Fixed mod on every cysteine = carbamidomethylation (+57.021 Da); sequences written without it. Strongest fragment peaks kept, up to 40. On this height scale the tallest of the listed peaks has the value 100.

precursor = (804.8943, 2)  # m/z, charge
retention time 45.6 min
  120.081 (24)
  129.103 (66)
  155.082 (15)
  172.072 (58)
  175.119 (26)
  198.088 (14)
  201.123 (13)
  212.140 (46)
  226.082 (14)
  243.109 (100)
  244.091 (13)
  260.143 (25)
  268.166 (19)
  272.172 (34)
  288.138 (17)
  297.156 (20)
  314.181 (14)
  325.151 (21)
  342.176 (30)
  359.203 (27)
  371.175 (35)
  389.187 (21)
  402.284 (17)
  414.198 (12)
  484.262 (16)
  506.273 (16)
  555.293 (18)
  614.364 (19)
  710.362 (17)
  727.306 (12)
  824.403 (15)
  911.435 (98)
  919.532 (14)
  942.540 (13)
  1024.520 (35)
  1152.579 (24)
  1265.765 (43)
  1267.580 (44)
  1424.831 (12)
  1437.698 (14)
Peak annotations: {"120.081": "imm. F", "172.072": "b1", "175.119": "y1", "201.123": "internal IS", "226.082": "b2-NH3", "243.109": "b2", "244.091": "internal DQ", "272.172": "y2", "314.181": "a3", "325.151": "b3-NH3", "342.176": "b3", "359.203": "y3", "414.198": "internal AVDQ", "506.273": "y4", "710.362": "y6", "824.403": "y7", "911.435": "y8", "1024.520": "y9", "1152.579": "y10", "1437.698": "y13"}
Matches: {"(+43.01)-QAVDQISNGFFSPR": "probable"}
Modified residues: carbamylation on the N-terminus; Monoisotopic mass: 1607.7692 Da; Intensity explained: 55%; Backbone bonds with an ion: 12 of 13; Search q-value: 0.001; Neutral mass: 1607.774 Da; Order taken from the database: G9-F10

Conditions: Species sampled: Sus scrofa domesticus. Conditions of this sample: material: decellularized heart extracellular matrix hydrogel. Protease used: trypsin. Spectra were acquired by HCD fragmentation; the instrument was Q Exactive HF.